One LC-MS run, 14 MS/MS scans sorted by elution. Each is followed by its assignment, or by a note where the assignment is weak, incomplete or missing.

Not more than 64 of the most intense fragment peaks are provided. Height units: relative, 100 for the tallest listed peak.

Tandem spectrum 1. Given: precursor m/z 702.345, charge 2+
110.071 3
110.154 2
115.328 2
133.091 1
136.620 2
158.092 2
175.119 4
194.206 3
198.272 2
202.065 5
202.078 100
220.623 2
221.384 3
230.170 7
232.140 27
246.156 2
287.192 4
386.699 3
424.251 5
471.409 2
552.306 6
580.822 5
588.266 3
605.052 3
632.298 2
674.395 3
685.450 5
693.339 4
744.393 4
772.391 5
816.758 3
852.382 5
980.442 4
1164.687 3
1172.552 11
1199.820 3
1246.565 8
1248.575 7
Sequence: [TMT6plex]-GHQGYVGEDGR
Posterior probability: 0.99
Modifications: a TMT 6/10/11-plex tag on the N-terminus | Precursor neutral mass: 1402.675 Da | Order taken from the database: G4-Y5, V6-D9
Fragment matches: 110.071 -> imm. H; 158.092 -> y1-17; 175.119 -> y1; 230.170 -> tag ion; 232.140 -> y2; 287.192 -> b1; 386.699 -> b5(2+); 424.251 -> b2; 552.306 -> b3; 632.298 -> y6; 693.339 -> parent-18(2+); 744.393 -> a5; 772.391 -> b5; 852.382 -> y8; 980.442 -> y9; 1172.552 -> b9

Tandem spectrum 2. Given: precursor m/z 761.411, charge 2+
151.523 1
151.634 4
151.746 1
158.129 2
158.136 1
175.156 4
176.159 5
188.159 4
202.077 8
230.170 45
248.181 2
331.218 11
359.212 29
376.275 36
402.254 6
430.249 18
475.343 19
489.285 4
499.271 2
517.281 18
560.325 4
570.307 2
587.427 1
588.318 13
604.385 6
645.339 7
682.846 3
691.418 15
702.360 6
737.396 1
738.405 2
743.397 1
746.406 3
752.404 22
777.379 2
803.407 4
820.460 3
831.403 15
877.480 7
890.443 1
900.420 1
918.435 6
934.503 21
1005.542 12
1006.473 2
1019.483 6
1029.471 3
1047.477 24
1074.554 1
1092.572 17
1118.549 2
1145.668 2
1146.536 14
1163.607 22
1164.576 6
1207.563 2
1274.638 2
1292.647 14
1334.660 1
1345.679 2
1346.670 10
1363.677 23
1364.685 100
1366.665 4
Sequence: [TMT6plex]-Q[Deamidated]ASAGGESEVK[TMT6plex]
Posterior probability: 0.99
Modifications: a TMT 6/10/11-plex tag on the N-terminus, deamidation on Q1 and a TMT 6/10/11-plex tag on K11 | From protein: Small ribosomal subunit protein bS18 (rpsR, A0A1Z3W0Y0) | Residues: 9-19 | Precursor neutral mass: 1520.807 Da | Order taken from the database: none
Fragment matches: 230.170 -> tag ion; 331.218 -> a1; 359.212 -> b1; 376.275 -> y1; 402.254 -> a2; 430.249 -> b2; 475.343 -> y2; 489.285 -> a3; 499.271 -> b3-18; 517.281 -> b3; 560.325 -> a4; 570.307 -> b4-18; 588.318 -> b4; 604.385 -> y3; 645.339 -> b5; 691.418 -> y4; 702.360 -> b6; 752.404 -> parent-18(2+); 803.407 -> a7; 820.460 -> y5; 831.403 -> b7; 877.480 -> y6; 890.443 -> a8; 900.420 -> b8-18; 918.435 -> b8; 934.503 -> y7; 1005.542 -> y8; 1019.483 -> a9; 1029.471 -> b9-18; 1047.477 -> b9; 1074.554 -> y9-18; 1092.572 -> y9; 1118.549 -> a10; 1146.536 -> b10; 1163.607 -> y10

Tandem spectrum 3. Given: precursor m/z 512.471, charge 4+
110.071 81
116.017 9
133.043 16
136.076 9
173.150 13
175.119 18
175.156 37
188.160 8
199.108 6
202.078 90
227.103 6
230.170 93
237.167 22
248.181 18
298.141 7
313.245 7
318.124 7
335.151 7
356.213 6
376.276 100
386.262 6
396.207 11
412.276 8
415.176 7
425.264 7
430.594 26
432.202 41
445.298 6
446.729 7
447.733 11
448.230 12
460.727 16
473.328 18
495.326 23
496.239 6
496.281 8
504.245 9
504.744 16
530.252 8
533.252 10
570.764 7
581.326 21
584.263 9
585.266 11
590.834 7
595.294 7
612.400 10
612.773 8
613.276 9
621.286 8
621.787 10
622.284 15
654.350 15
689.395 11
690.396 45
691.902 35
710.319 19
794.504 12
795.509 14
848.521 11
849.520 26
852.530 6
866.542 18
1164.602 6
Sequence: [TMT6plex]-FYNHESC[Carbamidomethyl]GQC[Carbamidomethyl]TPC[Carbamidomethyl]R picked at isotope +2
Posterior probability: 0.99
Modifications: a TMT 6/10/11-plex tag on the N-terminus, carbamidomethylation on C7, carbamidomethylation on C10 and carbamidomethylation on C13 | Precursor neutral mass: 2045.855 Da (M+2 peak) | Order taken from the database: F1-N3, Q9-C10
Fragment matches: 110.071 -> imm. H; 133.043 -> imm. C(cam); 136.076 -> imm. Y; 175.119 -> y1; 230.170 -> tag ion; 318.124 -> y2-17; 335.151 -> y2; 396.207 -> b4(2+); 415.176 -> y3-17; 432.202 -> y3; 460.727 -> b5(2+); 504.245 -> b6(2+); 504.744 -> b6(2+) M+1; 533.252 -> y4; 584.263 -> b7(2+); 612.773 -> b8(2+); 613.276 -> b8(2+) M+1; 654.350 -> b3

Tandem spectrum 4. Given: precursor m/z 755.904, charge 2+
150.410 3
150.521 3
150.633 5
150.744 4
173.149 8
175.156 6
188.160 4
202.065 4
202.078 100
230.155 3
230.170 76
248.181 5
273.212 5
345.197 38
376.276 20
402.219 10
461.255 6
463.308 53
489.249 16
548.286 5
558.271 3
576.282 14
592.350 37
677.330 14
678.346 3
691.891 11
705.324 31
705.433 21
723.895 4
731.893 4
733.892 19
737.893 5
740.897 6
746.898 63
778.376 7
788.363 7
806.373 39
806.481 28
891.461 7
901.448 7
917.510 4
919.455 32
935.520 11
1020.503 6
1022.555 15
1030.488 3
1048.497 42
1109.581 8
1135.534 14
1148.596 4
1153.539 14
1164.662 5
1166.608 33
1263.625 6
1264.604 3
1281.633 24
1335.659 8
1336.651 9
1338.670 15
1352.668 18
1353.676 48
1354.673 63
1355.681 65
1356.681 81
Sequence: [TMT6plex]-DGSSETIESK[TMT6plex]
Posterior probability: 0.99
Modifications: a TMT 6/10/11-plex tag on the N-terminus and a TMT 6/10/11-plex tag on K10 | From protein: Dihydrolipoyl dehydrogenase (lpdA, A0AAD1DVD9) | Residues: 129-138 | Precursor neutral mass: 1509.793 Da | Cleavage: one end was not made by the enzyme | Order taken from the database: none
Fragment matches: 230.170 -> tag ion; 345.197 -> b1; 376.276 -> y1; 402.219 -> b2; 461.255 -> a3; 463.308 -> y2; 489.249 -> b3; 548.286 -> a4; 558.271 -> b4-18; 576.282 -> b4; 592.350 -> y3; 677.330 -> a5; 705.324 -> b5; 705.433 -> y4; 746.898 -> parent-18(2+); 778.376 -> a6; 788.363 -> b6-18; 806.373 -> b6; 806.481 -> y5; 891.461 -> a7; 901.448 -> b7-18; 917.510 -> y6-18; 919.455 -> b7; 935.520 -> y6; 1020.503 -> a8; 1022.555 -> y7; 1030.488 -> b8-18; 1048.497 -> b8; 1109.581 -> y8; 1135.534 -> b9; 1148.596 -> y9-18; 1166.608 -> y9

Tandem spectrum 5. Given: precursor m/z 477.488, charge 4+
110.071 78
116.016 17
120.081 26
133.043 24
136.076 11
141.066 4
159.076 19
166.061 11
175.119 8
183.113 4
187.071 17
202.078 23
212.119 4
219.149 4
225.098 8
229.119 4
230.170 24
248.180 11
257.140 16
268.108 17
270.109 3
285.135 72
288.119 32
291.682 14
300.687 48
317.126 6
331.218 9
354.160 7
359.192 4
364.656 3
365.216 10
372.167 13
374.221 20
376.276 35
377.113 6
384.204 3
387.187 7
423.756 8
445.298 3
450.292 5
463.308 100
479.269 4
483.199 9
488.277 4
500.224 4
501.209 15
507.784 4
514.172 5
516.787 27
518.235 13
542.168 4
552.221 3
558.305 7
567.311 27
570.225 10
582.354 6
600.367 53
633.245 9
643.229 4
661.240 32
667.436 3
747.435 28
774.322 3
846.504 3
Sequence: FHSEC[Carbamidomethyl]ITGEVFHSK[TMT6plex]
Posterior probability: 0.99
Modifications: carbamidomethylation on C5 and a TMT 6/10/11-plex tag on K14 | Precursor neutral mass: 1905.923 Da | Order taken from the database: F1-H2
Fragment matches: 110.071 -> imm. H; 120.081 -> imm. F; 133.043 -> imm. C(cam); 141.066 -> int(TG-18); 159.076 -> int(TG); 187.071 -> int(GE); 225.098 -> int(HS); 229.119 -> int(EV); 230.170 -> tag ion; 257.140 -> a2; 270.109 -> int(TGE-18); 285.135 -> b2; 288.119 -> int(TGE); 291.682 -> y3-18(2+); 300.687 -> y3(2+); 354.160 -> b3-18; 365.216 -> y4-18(2+); 372.167 -> b3; 374.221 -> y4(2+); 376.276 -> y1; 377.113 -> int(SEC[Carbamidomethyl]); 384.204 -> int(VFH); 387.187 -> int(TGEV); 423.756 -> y5(2+); 445.298 -> y2-18; 463.308 -> y2; 479.269 -> y6-18(2+); 483.199 -> b4-18; 488.277 -> y6(2+); 501.209 -> b4; 507.784 -> y7-18(2+); 514.172 -> int(HSEC[Carbamidomethyl]); 516.787 -> y7(2+); 558.305 -> y8-18(2+); 567.311 -> y8(2+); 582.354 -> y3-18; 600.367 -> y3; 633.245 -> a5; 643.229 -> b5-18; 661.240 -> b5; 747.435 -> y4; 774.322 -> b6; 846.504 -> y5

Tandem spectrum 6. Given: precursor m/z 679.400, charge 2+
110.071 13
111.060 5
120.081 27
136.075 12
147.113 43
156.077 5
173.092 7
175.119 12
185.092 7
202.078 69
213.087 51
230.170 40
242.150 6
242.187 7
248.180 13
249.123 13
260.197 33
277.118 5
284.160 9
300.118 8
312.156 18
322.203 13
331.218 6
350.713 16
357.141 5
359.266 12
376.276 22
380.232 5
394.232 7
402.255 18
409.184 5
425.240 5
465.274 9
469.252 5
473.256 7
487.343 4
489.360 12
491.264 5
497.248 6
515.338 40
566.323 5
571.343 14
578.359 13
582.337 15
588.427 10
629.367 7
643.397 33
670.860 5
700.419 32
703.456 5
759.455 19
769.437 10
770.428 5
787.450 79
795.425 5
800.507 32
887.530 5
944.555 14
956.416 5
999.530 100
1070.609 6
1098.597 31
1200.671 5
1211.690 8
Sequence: TAIQGSPDVLK[TMT6plex]
Posterior probability: 0.90
Modifications: a TMT 6/10/11-plex tag on K11 | Precursor neutral mass: 1356.785 Da | Order taken from the database: T1-A2, I3-Q4, G5-S6
Fragment matches: 173.092 -> b2; 230.170 -> tag ion; 376.276 -> y1; 489.360 -> y2; 588.427 -> y3; 703.456 -> y4; 800.507 -> y5; 944.555 -> y7

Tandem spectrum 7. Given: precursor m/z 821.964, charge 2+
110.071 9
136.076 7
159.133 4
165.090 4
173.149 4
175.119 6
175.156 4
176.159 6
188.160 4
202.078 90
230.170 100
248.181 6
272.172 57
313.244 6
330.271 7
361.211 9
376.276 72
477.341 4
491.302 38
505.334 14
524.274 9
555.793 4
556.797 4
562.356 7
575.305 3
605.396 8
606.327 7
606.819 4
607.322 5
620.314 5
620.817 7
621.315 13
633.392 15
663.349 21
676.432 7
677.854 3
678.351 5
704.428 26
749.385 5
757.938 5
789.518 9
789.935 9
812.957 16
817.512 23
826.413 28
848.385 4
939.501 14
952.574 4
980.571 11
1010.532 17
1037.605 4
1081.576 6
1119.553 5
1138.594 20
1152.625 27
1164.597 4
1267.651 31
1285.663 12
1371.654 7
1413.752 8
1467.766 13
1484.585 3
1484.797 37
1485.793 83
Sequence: K[TMT6plex]FGAAIYGDDK[TMT6plex]
Posterior probability: 0.95
Modifications: a TMT 6/10/11-plex tag on K1 and a TMT 6/10/11-plex tag on K11 | Precursor neutral mass: 1641.913 Da | Order taken from the database: none
Fragment matches: 136.076 -> imm. Y; 230.170 -> tag ion; 330.271 -> a1; 376.276 -> y1; 477.341 -> a2; 491.302 -> y2; 505.334 -> b2; 562.356 -> b3; 605.396 -> a4; 606.327 -> y3; 633.392 -> b4; 663.349 -> y4; 676.432 -> a5; 704.428 -> b5; 789.518 -> a6; 812.957 -> parent-18(2+); 817.512 -> b6; 826.413 -> y5; 939.501 -> y6; 980.571 -> b7; 1010.532 -> y7; 1037.605 -> b8; 1081.576 -> y8; 1138.594 -> y9; 1152.625 -> b9; 1267.651 -> b10; 1285.663 -> y10

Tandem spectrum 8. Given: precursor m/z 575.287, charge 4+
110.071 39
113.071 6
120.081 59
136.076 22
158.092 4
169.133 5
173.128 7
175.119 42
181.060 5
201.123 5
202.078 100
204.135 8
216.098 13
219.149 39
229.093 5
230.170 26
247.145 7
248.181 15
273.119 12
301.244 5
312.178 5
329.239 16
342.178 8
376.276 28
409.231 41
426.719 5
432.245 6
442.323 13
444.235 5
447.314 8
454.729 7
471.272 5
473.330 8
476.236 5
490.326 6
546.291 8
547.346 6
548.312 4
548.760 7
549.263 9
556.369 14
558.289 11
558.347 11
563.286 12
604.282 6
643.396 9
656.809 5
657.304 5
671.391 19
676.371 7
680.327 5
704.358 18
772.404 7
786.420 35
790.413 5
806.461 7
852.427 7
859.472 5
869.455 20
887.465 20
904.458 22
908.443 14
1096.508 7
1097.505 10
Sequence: [TMT6plex]-VLNDDTVSQGMGFGTHPHR picked at isotope +1
Posterior probability: 0.99
Modifications: a TMT 6/10/11-plex tag on the N-terminus | Precursor neutral mass: 2297.119 Da (M+1 peak) | Order taken from the database: V7-Q9, G10-M11, G12-F13, G14-T15
Fragment matches: 110.071 -> imm. H; 120.081 -> imm. F; 158.092 -> y1-17; 173.128 -> int(TV-28); 175.119 -> y1; 201.123 -> int(TV); 216.098 -> int(SQ); 230.170 -> tag ion; 273.119 -> int(SQG); 301.244 -> a1; 312.178 -> y2; 329.239 -> b1; 409.231 -> y3; 442.323 -> b2; 454.729 -> y8(2+); 546.291 -> y4; 548.760 -> y10(2+); 549.263 -> y10(2+) M+1; 556.369 -> b3; 604.282 -> y11-17(2+); 643.396 -> a4; 671.391 -> b4; 704.358 -> y6; 786.420 -> b5; 859.472 -> a6; 869.455 -> b6-18; 887.465 -> b6; 908.443 -> y8; 1096.508 -> y10; 1097.505 -> y10 M+1

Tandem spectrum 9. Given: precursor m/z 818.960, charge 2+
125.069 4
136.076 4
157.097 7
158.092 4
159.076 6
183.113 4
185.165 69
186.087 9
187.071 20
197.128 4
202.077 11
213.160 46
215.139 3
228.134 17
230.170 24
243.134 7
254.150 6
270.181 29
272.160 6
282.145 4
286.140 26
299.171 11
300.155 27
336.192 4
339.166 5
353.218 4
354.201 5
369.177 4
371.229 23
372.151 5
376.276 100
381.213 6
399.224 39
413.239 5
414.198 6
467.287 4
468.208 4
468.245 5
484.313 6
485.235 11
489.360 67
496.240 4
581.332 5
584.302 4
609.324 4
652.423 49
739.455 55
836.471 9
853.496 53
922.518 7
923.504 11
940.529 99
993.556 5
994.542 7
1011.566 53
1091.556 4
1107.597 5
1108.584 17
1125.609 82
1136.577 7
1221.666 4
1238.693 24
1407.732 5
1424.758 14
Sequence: LVGEINASNSYIK[TMT6plex]
Posterior probability: 0.99
Modifications: a TMT 6/10/11-plex tag on K13 | Precursor neutral mass: 1635.905 Da | Order taken from the database: L1-V2
Fragment matches: 136.076 -> imm. Y; 157.097 -> int(VG); 158.092 -> int(NA-28); 159.076 -> int(AS); 185.165 -> a2; 186.087 -> int(NA); 187.071 -> int(GE); 213.160 -> b2; 215.139 -> int(EI-28); 228.134 -> int(IN); 230.170 -> tag ion; 243.134 -> int(EI); 270.181 -> b3; 282.145 -> int(GEI-18); 286.140 -> int(VGE); 299.171 -> int(INA); 300.155 -> int(GEI); 371.229 -> a4; 376.276 -> y1; 381.213 -> b4-18; 399.224 -> b4; 414.198 -> int(GEIN); 489.360 -> y2; 609.324 -> b6-17; 652.423 -> y3; 739.455 -> y4; 836.471 -> y5-17; 853.496 -> y5; 922.518 -> y6-18; 923.504 -> y6-17; 940.529 -> y6; 993.556 -> y7-18; 994.542 -> y7-17; 1011.566 -> y7; 1107.597 -> y8-18; 1108.584 -> y8-17; 1125.609 -> y8; 1221.666 -> y9-17; 1238.693 -> y9; 1407.732 -> y11-17; 1424.758 -> y11

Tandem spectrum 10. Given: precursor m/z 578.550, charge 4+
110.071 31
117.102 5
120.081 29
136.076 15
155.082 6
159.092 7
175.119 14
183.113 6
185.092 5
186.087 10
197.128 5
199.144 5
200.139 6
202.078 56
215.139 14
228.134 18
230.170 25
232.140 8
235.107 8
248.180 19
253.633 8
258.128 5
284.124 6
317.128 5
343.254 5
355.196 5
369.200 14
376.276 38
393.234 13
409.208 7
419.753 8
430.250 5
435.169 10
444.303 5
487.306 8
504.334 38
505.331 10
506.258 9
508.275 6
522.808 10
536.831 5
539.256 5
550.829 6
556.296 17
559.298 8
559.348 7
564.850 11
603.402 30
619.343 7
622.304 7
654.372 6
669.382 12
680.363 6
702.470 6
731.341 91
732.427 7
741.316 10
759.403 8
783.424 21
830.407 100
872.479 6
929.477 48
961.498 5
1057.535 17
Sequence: [TMT6plex]-YYLNPGEQGVNN[Deamidated]LLHHGR
Posterior probability: 0.65
Alternative assignments: [TMT6plex]-YYLNPGEQGVN[Deamidated]NLLHHGR - 0.30
Positional isomers that this scan does not fully resolve.
Precursor neutral mass: 2310.171 Da
Fragment matches, taking the likeliest candidate: 110.071 -> imm. H; 136.076 -> imm. Y; 175.119 -> y1; 230.170 -> tag ion; 232.140 -> y2; 253.633 -> y4(2+); 369.200 -> y3; 393.234 -> b1; 506.258 -> y4; 556.296 -> b2; 559.298 -> y10(2+); 619.343 -> y5; 669.382 -> b3; 732.427 -> y6; 783.424 -> b4; 961.498 -> y8

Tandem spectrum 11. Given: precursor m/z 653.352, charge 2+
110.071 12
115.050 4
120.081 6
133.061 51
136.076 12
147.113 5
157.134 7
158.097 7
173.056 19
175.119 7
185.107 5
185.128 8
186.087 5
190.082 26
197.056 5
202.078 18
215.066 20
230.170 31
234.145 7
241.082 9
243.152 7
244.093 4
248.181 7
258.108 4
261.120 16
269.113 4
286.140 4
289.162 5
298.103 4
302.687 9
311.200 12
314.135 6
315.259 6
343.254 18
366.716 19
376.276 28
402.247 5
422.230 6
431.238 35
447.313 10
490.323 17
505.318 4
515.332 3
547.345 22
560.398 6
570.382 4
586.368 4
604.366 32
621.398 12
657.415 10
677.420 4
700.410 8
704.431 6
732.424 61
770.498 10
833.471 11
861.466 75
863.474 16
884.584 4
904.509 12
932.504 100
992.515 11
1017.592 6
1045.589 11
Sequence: [TMT6plex]-IFGGQEAIAGN
Posterior probability: 0.99
Modifications: a TMT 6/10/11-plex tag on the N-terminus | From protein: Large ribosomal subunit protein bL27 (rpmA, A0A411DP88) | Residues: 25-35 | Precursor neutral mass: 1304.689 Da | Cleavage: one end was not made by the enzyme | Order taken from the database: none
Fragment matches: 115.050 -> y1-18; 120.081 -> imm. F; 133.061 -> y1; 157.134 -> int(AI-28); 173.056 -> y2-17; 185.128 -> int(AI); 186.087 -> int(GQ); 190.082 -> y2; 230.170 -> tag ion; 244.093 -> y3-17; 258.108 -> int(QE); 261.120 -> y3; 315.259 -> a1; 343.254 -> b1; 490.323 -> b2; 547.345 -> b3; 604.366 -> b4; 704.431 -> a5; 732.424 -> b5; 833.471 -> a6; 861.466 -> b6; 904.509 -> a7; 932.504 -> b7; 1017.592 -> a8; 1045.589 -> b8

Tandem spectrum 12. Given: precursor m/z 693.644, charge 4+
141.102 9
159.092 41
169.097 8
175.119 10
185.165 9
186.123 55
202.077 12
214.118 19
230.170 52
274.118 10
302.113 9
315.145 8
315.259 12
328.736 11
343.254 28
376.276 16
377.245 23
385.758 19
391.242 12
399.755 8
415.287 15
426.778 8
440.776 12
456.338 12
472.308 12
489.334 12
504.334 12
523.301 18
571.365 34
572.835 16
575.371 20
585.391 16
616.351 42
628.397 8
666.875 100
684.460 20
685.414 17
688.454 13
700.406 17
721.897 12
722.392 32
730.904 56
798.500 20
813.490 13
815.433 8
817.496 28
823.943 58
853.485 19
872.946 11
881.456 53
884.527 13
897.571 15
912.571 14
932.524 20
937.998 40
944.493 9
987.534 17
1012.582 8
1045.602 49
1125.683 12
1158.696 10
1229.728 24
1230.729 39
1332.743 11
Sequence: NVGK[TMT6plex]GLVIDWQTSVGNVENK[TMT6plex]R
Posterior probability: 0.99
Modifications: a TMT 6/10/11-plex tag on K4 and a TMT 6/10/11-plex tag on K20 | From protein: OmpA family protein (EU348_11990, A0A411DNB2) | Residues: 79-99 | Precursor neutral mass: 2770.547 Da | Order taken from the database: N1-V2, G3-K4, G15-K20
Fragment matches: 159.092 -> imm. W; 175.119 -> y1; 186.123 -> a2; 214.118 -> b2; 230.170 -> tag ion; 274.118 -> int(DW-28); 302.113 -> int(DW); 315.145 -> int(WQ); 391.242 -> b6-17(2+); 399.755 -> b6(2+); 415.287 -> int(GK[TMT6plex]); 440.776 -> b7-17(2+); 472.308 -> int(NK[TMT6plex]); 523.301 -> y7(2+); 572.835 -> y8(2+); 585.391 -> int(GK[TMT6plex]GL); 616.351 -> y9(2+); 628.397 -> b4; 666.875 -> y10(2+); 685.414 -> b5; 721.897 -> y11-18(2+); 722.392 -> y11-17(2+); 730.904 -> y11(2+); 798.500 -> b6; 815.433 -> y12-17(2+); 823.943 -> y12(2+); 853.485 -> y19(3+); 872.946 -> y13-17(2+); 881.456 -> y13(2+); 897.571 -> b7; 937.998 -> y14(2+); 987.534 -> y15(2+); 1045.602 -> y7; 1125.683 -> b9; 1332.743 -> y10

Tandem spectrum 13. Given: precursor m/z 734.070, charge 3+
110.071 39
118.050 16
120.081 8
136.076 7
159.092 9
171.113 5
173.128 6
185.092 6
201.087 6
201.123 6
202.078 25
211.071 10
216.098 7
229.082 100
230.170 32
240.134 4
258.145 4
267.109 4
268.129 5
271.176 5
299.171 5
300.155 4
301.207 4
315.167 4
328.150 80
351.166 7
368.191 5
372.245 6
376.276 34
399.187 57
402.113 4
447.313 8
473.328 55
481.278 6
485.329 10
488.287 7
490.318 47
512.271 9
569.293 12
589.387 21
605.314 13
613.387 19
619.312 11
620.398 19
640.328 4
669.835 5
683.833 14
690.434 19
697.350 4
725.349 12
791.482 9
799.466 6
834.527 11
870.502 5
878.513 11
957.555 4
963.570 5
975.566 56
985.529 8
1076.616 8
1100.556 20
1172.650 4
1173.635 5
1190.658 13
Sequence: [TMT6plex]-AALQWADDHETLFPK[TMT6plex]
Posterior probability: 0.90
Modifications: a TMT 6/10/11-plex tag on the N-terminus and a TMT 6/10/11-plex tag on K15 | From protein: Methyltransferase domain-containing protein (EU348_21900, A0A411DTG7) | Residues: 102-116 | Precursor neutral mass: 2199.188 Da | Cleavage: one end was not made by the enzyme | Order taken from the database: T11-L12
Fragment matches: 110.071 -> imm. H; 120.081 -> imm. F; 159.092 -> imm. W; 230.170 -> tag ion; 301.207 -> b1; 372.245 -> b2; 376.276 -> y1; 473.328 -> y2; 485.329 -> b3; 613.387 -> b4; 619.312 -> b9(2+); 620.398 -> y3; 683.833 -> b10(2+); 725.349 -> b11-18(2+); 799.466 -> b5; 834.527 -> y5; 870.502 -> b6; 963.570 -> y6; 985.529 -> b7; 1100.556 -> b8

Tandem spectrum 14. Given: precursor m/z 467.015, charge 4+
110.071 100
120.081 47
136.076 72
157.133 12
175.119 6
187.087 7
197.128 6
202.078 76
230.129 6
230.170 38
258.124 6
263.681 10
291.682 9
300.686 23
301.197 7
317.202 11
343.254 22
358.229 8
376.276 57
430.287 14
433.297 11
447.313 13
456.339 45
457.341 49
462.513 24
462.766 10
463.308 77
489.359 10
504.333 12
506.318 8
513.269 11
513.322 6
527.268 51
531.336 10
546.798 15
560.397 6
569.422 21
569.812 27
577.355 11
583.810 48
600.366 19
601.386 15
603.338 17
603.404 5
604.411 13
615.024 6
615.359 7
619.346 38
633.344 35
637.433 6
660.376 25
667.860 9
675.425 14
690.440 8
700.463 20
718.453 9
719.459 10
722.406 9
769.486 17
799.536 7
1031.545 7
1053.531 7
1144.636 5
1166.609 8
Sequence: [TMT6plex]-SLTELEELVHSK[TMT6plex] with a sodium ion in place of a proton (+21.982 Da) (unlocalised)
Posterior probability: 0.90
Precursor neutral mass: 1864.031 Da
Fragment matches: 110.071 -> imm. H; 230.170 -> tag ion; 291.682 -> y3-18(2+); 300.686 -> y3(2+); 317.202 -> b1; 376.276 -> y1; 430.287 -> b2; 462.513 -> parent-18(4+); 462.766 -> parent-18(4+) M+1; 463.308 -> y2; 513.322 -> b3-18; 531.336 -> b3; 546.798 -> y7(2+); 600.366 -> y3; 603.338 -> y8(2+); 660.376 -> b4; 667.860 -> y9(2+); 1053.531 -> b7; 1166.609 -> b8

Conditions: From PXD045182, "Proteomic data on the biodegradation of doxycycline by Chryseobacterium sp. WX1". Taxon: Chryseobacterium sp. P567. Protease used: trypsin. Data were collected with HCD fragmentation on Orbitrap Exploris 480.